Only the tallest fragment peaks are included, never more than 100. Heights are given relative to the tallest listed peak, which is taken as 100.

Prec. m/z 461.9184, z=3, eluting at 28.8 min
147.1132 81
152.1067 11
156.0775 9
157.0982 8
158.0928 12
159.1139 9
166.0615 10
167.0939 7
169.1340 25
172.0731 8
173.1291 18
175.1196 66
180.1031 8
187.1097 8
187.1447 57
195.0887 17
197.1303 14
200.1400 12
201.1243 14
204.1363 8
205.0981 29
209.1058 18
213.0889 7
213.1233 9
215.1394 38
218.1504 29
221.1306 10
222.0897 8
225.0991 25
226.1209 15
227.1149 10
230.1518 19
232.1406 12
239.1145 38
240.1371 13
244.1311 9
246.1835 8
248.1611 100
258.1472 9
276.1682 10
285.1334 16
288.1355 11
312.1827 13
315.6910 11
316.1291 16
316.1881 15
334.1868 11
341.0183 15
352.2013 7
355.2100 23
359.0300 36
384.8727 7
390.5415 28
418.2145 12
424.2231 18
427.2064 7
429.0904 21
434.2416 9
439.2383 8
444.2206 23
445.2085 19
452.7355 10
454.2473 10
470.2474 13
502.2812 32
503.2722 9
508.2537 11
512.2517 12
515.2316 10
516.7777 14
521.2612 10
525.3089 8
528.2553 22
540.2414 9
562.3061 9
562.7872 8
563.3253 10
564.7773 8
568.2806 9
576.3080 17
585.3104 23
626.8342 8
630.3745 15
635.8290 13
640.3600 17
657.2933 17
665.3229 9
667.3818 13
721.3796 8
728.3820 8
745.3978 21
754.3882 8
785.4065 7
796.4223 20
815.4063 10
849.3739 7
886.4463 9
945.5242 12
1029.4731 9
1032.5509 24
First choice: LTHSSIDKFHAK - 99%
PTMs: none
Formula: C62H98N18O18
Monoisotopic mass: 1382.7306 Da
Precursor mass error: +2.0 ppm
Share of listed intensity explained: 35%
Backbone bonds with an ion: 10 of 11
Observed mass: 1382.733 Da
Interpreted peaks: 147.11 y1 | 218.15 y2 | 355.21 y3 | 502.28 y4 | 630.37 y5 | 315.69 y5++ | 745.40 y6 | 945.52 y8 | 1032.55 y9 | 516.78 y9++ | 585.31 y10++ | 390.54 y10+++ | 635.83 y11++ | 424.22 y11+++ | 215.14 b2 | 352.20 b3 | 439.24 b4 | 200.14 y2-H2O | 201.12 y2-NH3 | 728.38 y6-NH3 | 576.31 y10-H2O++ | 626.83 y11-H2O++ | 197.13 b2-H2O | 334.19 b3-H2O | 508.25 b5-H2O | 187.14 a2 | 528.26 int. DKFH

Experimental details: Source organism: Bombyx mori. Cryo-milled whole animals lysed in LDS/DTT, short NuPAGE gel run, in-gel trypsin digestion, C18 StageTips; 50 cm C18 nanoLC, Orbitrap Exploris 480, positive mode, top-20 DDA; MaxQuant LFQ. Recorded for this sample: material: whole animal; time: pupa, day 3 post-pupation; stage: pupa. The enzyme used for digestion was trypsin. Spectra were acquired by HCD fragmentation; the instrument was Orbitrap Exploris 480.